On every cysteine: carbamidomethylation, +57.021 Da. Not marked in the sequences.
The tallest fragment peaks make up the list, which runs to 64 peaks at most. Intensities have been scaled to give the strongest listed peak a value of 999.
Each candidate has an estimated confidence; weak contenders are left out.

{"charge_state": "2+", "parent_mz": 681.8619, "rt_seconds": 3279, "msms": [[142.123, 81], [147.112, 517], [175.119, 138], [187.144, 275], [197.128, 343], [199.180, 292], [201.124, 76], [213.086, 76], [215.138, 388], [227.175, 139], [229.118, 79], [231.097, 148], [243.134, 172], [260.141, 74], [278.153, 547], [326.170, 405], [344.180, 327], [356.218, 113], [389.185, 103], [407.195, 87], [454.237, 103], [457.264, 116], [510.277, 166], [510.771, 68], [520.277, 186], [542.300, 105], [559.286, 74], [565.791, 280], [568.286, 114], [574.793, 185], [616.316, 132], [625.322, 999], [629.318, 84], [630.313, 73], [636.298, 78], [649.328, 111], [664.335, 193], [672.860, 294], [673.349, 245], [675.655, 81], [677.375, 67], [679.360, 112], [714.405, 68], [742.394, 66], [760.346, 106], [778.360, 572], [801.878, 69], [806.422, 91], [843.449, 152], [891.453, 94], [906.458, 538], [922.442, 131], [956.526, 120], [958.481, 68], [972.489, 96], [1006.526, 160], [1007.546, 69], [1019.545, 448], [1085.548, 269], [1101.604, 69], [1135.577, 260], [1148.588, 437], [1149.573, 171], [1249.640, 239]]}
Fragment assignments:
y_1+	147.112
y_2+	278.153
y_3+	407.195
y_4+	520.277
y_5+	649.328
y_6+	778.360
y_7+	906.458
y_8+	1019.545
y_8++	510.277
y_9+	1148.588
y_9++	574.793
y_10+	1249.640
y_10++	625.322
b_2+	215.138
b_3+	344.180
b_4+	457.264
b_6+	714.405
b_7+	843.449
b_8+	956.526
y_2-H2O+	260.141
y_3-H2O+	389.185
y_6-H2O+	760.346
y_9-H2O++	565.791
y_10-H2O++	616.316
b_2-H2O+	197.128
b_3-H2O+	326.170
a_2+	187.144
prec-H2O++	672.860
prec-NH3++	673.349
internal-TE-H2O	213.086
internal-TE	231.097
internal-EL	243.134
Proposed peptide: ITELKEEIEMK, 99%
Formula: C59H103N13O21S
Calculated monoisotopic mass: 1361.7112 Da
Precursor error: -1.4 ppm
Share of listed intensity explained: 71%
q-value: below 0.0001
Neutral mass: 1361.709 Da

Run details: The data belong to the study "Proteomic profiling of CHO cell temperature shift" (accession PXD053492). Sample organism: Cricetulus griseus. The sample: strain: CHO-K1 (monoclonal antibody producing); material: cells; medium: SFM-II; treatment: 37 °C (no shift). The proteins underwent trypsin digestion. Mass spectrometer: Orbitrap Eclipse. Fragmentation method: HCD.